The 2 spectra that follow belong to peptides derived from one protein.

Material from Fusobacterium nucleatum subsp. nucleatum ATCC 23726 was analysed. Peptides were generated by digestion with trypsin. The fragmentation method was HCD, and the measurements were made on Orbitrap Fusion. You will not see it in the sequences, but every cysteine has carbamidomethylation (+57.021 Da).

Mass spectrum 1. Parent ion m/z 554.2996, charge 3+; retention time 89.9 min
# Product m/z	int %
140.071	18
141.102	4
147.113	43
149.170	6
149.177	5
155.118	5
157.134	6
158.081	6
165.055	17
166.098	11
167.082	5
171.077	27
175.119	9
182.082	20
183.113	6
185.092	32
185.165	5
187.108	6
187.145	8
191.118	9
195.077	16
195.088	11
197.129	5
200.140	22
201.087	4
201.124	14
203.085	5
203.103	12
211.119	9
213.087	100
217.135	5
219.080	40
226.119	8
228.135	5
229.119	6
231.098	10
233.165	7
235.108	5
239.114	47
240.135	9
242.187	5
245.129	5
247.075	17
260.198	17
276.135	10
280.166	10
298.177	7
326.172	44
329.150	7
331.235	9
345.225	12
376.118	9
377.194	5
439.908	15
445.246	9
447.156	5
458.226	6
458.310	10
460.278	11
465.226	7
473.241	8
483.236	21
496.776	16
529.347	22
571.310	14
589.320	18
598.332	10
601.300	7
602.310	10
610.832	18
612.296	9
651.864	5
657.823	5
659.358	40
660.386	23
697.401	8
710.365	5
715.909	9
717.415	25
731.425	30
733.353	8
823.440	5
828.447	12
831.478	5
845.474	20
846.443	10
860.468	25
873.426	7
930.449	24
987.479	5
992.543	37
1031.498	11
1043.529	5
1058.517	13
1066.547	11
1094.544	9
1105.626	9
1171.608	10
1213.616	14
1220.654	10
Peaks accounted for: 147.11 -> y1 | 260.20 -> y2 | 331.24 -> y3 | 460.28 -> y4 | 589.32 -> y5 | 717.42 -> y6 | 845.47 -> y7 | 992.54 -> y8 | 496.78 -> y8(2+) | 1105.63 -> y9 | 1220.65 -> y10 | 610.83 -> y10(2+) | 659.36 -> y11(2+) | 439.91 -> y11(3+) | 231.10 -> b2 | 242.19 -> y2-H2O | 571.31 -> y5-H2O | 828.45 -> y7-NH3 | 213.09 -> b2-H2O | 326.17 -> b3-H2O | 203.10 -> a2 | 458.23 -> int(KEEA) | 473.24 -> int(PDIF) | 601.30 -> int(PDIFQ)
Suggested sequence: ETLPDIFQKEEAIK
Confidence in the match: very high

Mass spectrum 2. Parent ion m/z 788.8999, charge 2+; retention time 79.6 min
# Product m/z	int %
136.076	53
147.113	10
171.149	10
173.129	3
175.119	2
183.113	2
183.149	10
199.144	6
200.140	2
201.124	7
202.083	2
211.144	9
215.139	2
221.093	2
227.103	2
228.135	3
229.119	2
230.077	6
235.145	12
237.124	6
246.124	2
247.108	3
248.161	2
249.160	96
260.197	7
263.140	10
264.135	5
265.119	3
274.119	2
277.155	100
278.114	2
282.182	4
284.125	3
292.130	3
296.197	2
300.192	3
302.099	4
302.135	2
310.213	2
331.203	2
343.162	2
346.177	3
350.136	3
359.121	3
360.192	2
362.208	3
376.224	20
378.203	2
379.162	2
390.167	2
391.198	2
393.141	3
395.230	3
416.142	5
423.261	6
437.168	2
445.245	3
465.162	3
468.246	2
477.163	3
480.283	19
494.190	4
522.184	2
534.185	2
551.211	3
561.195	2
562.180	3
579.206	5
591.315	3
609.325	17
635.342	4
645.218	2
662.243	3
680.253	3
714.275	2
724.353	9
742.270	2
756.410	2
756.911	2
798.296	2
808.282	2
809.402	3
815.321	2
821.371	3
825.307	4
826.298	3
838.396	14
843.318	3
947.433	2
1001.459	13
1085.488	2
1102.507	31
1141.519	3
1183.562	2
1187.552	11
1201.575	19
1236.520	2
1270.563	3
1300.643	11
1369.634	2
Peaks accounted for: 147.11 -> y1 | 260.20 -> y2 | 423.26 -> y3 | 480.28 -> y4 | 609.33 -> y5 | 724.35 -> y6 | 838.40 -> y7 | 1001.46 -> y8 | 1102.51 -> y9 | 1201.58 -> y10 | 1300.64 -> y11 | 277.16 -> b2 | 376.22 -> b3 | 591.32 -> y5-H2O | 821.37 -> y7-NH3 | 1085.49 -> y9-NH3 | 1183.56 -> y10-H2O | 249.16 -> a2 | 171.15 -> int(VV-CO) | 173.13 -> int(VT-CO) | 183.11 -> int(VT-H2O) | 199.14 -> int(VV) | 201.12 -> int(VT) | 202.08 -> int(ND-CO) | 221.09 -> int(GY) | 230.08 -> int(ND) | 235.15 -> int(YV-CO) | 237.12 -> int(TY-CO) | 247.11 -> int(TY-H2O) | 263.14 -> int(YV) | 265.12 -> int(TY) | 278.11 -> int(YN) | 282.18 -> int(VVT-H2O) | 300.19 -> int(VVT) | 302.10 -> int(DEG) | 350.14 -> int(EGY) | 359.12 -> int(NDE) | 362.21 -> int(YVV) | 379.16 -> int(TYN) | 393.14 -> int(YND) | 416.14 -> int(NDEG) | 465.16 -> int(DEGY) | 494.19 -> int(TYND) | 522.18 -> int(YNDE) | 136.08 -> immonium Y
Suggested sequence: IYVVTYNDEGYIK
Confidence in the match: very high

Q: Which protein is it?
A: Peptidase S24-like protein (HMPREF0397_0467, D5RB82).

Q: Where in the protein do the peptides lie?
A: ETLPDIFQKEEAIK (68-81), IYVVTYNDEGYIK (158-170).

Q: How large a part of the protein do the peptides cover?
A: Of the 219 residues in the protein, the peptides cover 27, or 12%.